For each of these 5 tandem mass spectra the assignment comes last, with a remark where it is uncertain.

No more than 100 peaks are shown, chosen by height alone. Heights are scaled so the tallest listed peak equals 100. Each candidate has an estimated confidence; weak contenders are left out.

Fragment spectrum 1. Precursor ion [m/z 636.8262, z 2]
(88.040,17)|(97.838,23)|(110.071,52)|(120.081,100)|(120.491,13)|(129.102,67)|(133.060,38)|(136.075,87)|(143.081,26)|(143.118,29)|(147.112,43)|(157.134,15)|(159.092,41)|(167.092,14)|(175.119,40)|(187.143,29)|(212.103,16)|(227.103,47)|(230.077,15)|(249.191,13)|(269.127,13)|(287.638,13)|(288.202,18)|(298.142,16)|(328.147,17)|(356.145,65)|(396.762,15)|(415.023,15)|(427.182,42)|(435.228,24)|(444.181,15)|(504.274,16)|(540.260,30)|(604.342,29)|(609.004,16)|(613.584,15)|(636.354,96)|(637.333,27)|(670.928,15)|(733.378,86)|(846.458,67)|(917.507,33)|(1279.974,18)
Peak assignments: 175.12: y(1) | 227.10: b(2) | 328.15: a(3) | 356.15: b(3) | 427.18: b(4) | 540.26: b(5) | 604.34: y(6) | 733.38: y(7) | 846.46: y(8) | 917.51: y(9)
Putative peptide: (fo)-TPEALEAVSTAR
Estimated confidence: fairly high, 85%
Could also be: something else, very low, 15%

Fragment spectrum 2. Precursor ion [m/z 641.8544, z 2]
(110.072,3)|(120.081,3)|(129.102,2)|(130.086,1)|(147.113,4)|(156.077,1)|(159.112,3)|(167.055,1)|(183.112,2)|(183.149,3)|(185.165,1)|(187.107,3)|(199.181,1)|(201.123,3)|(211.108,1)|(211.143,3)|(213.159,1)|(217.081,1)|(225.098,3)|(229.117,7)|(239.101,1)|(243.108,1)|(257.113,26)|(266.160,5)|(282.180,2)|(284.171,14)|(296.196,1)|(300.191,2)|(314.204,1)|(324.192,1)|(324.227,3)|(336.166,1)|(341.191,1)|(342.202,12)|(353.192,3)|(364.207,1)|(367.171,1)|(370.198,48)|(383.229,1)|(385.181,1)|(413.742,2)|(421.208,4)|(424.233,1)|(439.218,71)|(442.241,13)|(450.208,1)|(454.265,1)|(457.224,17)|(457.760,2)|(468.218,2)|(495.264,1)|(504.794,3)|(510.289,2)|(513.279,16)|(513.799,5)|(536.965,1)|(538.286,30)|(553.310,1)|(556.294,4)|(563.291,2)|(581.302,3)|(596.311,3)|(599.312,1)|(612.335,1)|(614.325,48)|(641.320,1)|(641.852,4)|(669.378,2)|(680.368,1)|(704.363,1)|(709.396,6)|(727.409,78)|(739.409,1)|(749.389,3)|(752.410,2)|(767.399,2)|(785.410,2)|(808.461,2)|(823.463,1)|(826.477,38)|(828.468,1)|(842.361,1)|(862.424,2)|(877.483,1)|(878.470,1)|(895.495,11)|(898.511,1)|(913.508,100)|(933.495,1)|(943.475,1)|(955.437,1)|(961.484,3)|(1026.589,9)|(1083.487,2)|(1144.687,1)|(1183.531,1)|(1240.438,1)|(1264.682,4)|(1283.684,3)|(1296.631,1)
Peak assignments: 110.07: imm. H | 129.10: y(1)-H2O | 130.09: y(1)-NH3 | 147.11: y(1) | 159.11: int. SV-CO | 183.11: int. LS-H2O | 185.17: int. VL-CO | 187.11: int. SV | 201.12: int. LS | 213.16: int. VL | 225.10: int. SH | 229.12: a(2) | 239.10: b(2)-H2O | 257.11: b(2) | 266.16: y(2)-H2O | 282.18: int. LSV-H2O | 284.17: y(2) | 296.20: int. LLS-H2O | 300.19: int. LSV | 314.20: int. LLS | 342.20: a(3) | 353.19: y(3)-H2O | 364.21: y(7)^2 | 367.17: int. AASH | 370.20: b(3) | 413.74: y(8)^2 | 424.23: y(4)-H2O | 439.22: b(4)-H2O | 442.24: y(4) | 457.22: b(4) | 495.26: y(5)-H2O | 504.79: y(10)-H2O^2 | 513.28: y(5) | 513.80: y(10)^2 | 538.29: b(5)-H2O | 556.29: b(5) | 596.31: y(6)-H2O | 614.33: y(6) | 641.85: p^2 | 669.38: b(6) | 709.40: y(7)-H2O | 727.41: y(7) | 752.41: b(7)-H2O | 808.46: y(8)-H2O | 823.46: b(8)-H2O | 826.48: y(8) | 895.50: y(9)-H2O | 913.51: y(9) | 1026.59: y(10)
Putative peptide: (fo)-DLLSVLTAASHK
Estimated confidence: fairly high, 90%

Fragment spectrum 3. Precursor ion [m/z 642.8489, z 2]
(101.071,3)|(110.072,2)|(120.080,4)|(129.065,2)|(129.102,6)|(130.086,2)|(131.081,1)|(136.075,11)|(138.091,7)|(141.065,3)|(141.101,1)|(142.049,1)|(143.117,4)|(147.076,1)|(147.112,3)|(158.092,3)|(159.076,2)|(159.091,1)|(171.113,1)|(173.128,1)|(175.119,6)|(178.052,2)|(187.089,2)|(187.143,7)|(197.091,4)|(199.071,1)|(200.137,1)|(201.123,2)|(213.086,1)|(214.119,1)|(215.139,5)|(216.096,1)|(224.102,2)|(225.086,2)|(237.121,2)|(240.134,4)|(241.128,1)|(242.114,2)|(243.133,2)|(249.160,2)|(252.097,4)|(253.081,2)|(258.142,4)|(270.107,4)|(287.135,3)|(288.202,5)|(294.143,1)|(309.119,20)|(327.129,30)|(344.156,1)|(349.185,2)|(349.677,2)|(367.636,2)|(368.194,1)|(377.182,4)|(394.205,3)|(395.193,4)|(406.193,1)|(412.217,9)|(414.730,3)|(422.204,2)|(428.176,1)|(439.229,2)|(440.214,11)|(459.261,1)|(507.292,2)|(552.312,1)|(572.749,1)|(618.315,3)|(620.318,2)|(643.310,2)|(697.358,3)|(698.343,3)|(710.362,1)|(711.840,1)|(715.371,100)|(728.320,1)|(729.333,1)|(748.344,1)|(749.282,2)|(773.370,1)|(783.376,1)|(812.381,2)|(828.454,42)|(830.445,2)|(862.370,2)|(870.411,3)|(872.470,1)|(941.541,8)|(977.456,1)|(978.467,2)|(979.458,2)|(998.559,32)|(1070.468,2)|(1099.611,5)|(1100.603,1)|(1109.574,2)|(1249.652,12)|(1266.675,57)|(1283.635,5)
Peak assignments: 101.07: imm. Q | 131.08: int. TG-CO | 141.07: int. TG-H2O | 143.12: int. GI-CO | 158.09: a(1) | 159.08: int. TG | 171.11: int. GI | 175.12: y(1) | 215.14: int. EL-CO | 243.13: int. EL | 270.11: b(2)-NH3 | 287.14: b(2) | 288.20: y(2) | 327.13: b(3)-NH3 | 344.16: b(3) | 349.19: y(6)-H2O^2 | 349.68: y(6)-NH3^2 | 412.22: int. LPNS | 414.73: y(7)^2 | 428.18: int. PNSE | 439.23: b(4)-H2O | 440.21: b(4)-NH3 | 552.31: b(5)-H2O | 618.32: y(5) | 697.36: y(6)-H2O | 698.34: y(6)-NH3 | 715.37: y(6) | 828.45: y(7) | 941.54: y(8) | 998.56: y(9) | 1099.61: y(10)
Putative peptide: (cam)-QTGILPNSELR
Estimated confidence: medium, 80%
Could also be: something else, very low, 20%

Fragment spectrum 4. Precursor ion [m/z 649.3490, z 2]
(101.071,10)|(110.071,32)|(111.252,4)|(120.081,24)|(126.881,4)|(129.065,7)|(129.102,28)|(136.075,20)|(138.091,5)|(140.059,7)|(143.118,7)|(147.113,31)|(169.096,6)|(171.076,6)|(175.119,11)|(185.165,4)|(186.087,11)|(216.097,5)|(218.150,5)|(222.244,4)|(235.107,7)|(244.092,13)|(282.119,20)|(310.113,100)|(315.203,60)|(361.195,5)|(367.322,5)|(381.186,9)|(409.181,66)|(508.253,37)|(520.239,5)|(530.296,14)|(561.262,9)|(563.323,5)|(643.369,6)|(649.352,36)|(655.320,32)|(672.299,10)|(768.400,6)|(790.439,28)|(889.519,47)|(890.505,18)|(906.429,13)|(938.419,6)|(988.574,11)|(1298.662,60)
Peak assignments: 101.07: imm. Q | 110.07: imm. H | 120.08: imm. F | 129.10: y(1)-H2O | 147.11: y(1) | 169.10: int. PA | 216.10: int. SQ | 218.15: y(2) | 282.12: a(3) | 310.11: b(3) | 315.20: y(3) | 381.19: a(4) | 409.18: b(4) | 508.25: b(5) | 530.30: y(5) | 563.32: y(10)^2 | 643.37: y(6) | 649.35: p^2 | 655.32: b(6) | 768.40: b(7) | 790.44: y(7) | 889.52: y(8) | 988.57: y(9)
Putative peptide: (fo)-GSHVVFISQPAK
Estimated confidence: medium, 75%
Could also be: GS(fo)HVVFISQPAK, very low, 10%

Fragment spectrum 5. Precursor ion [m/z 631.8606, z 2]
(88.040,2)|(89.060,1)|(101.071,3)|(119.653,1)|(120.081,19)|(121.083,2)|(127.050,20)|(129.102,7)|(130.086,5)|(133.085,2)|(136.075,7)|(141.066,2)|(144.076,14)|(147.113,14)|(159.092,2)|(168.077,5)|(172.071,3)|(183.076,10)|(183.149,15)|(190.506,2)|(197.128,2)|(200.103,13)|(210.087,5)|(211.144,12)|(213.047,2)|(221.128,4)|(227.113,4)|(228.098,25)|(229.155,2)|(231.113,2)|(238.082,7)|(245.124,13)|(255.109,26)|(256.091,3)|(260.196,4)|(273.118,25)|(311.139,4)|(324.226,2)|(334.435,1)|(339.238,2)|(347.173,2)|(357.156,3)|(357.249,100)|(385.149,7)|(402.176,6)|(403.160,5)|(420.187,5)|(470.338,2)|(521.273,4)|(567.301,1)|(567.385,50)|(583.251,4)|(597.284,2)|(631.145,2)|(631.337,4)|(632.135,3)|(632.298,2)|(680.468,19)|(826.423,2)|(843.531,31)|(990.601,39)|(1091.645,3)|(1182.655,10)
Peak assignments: 120.08: imm. F | 121.08: imm. F 13C | 129.10: y(1)-H2O | 130.09: y(1)-NH3 | 136.08: imm. Y | 144.08: a(1) | 147.11: y(1) | 172.07: b(1) | 183.15: int. LP-CO | 211.14: int. LP | 245.12: a(2) | 255.11: b(2)-H2O | 256.09: b(2)-NH3 | 260.20: y(2) | 273.12: b(2) | 311.14: int. FY | 324.23: int. LPI | 339.24: y(3)-H2O | 357.25: y(3) | 402.18: b(3)-H2O | 403.16: b(3)-NH3 | 420.19: b(3) | 521.27: int. FYLP | 567.39: y(5) | 583.25: b(4) | 680.47: y(6) | 843.53: y(7) | 990.60: y(8) | 1091.65: y(9)
Putative peptide: (cam)-NTFYLPIPLK
Estimated confidence: fairly high, 85%
Could also be: something else, very low, 15%

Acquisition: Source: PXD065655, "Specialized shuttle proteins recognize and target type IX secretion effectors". Species sampled: Flavobacterium johnsoniae. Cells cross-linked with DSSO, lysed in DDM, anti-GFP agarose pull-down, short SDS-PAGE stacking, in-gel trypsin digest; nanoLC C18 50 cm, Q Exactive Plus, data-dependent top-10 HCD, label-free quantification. The digestion used trypsin. Mass spectrometer used: Q Exactive Plus. Multiply charged fragments may be listed at their singly charged m/z, since the data were charge-deconvoluted.